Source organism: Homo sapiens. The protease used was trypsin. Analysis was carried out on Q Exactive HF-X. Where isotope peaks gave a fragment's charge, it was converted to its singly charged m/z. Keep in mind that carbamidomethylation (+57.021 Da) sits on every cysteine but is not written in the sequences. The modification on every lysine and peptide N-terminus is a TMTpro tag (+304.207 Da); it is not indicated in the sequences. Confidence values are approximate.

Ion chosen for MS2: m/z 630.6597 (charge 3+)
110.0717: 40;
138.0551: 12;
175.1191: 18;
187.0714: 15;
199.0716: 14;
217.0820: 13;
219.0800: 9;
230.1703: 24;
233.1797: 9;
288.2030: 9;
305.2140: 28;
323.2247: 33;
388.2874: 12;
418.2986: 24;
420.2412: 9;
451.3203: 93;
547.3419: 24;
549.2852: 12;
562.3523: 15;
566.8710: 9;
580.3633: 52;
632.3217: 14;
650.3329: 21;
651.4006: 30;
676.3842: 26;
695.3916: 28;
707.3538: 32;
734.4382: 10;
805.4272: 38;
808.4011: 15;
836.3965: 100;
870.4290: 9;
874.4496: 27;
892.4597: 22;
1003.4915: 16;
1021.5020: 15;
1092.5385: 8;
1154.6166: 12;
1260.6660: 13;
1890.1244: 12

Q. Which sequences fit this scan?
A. IEEESEAM(ox)AEK - 0.99

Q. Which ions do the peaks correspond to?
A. 451.3203 = y(1), 580.3633 = y(2), 805.4272 = b(4), 651.4006 = y(3), 305.2140 = cleaved tag, 874.4496 = b(5)-H2O, 676.3842 = b(3), 418.2986 = b(1), 547.3419 = b(2), 892.4597 = b(5), 1003.4915 = b(6)-H2O, 1021.5020 = b(6), 562.3523 = y(2)-H2O, 199.0716 = ES-H2O internal, 217.0820 = ES internal, 734.4382 = y(4)-CH4SO, 219.0800 = AM(ox) internal, 1092.5385 = b(7)

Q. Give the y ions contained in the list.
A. y1, y2 and y3.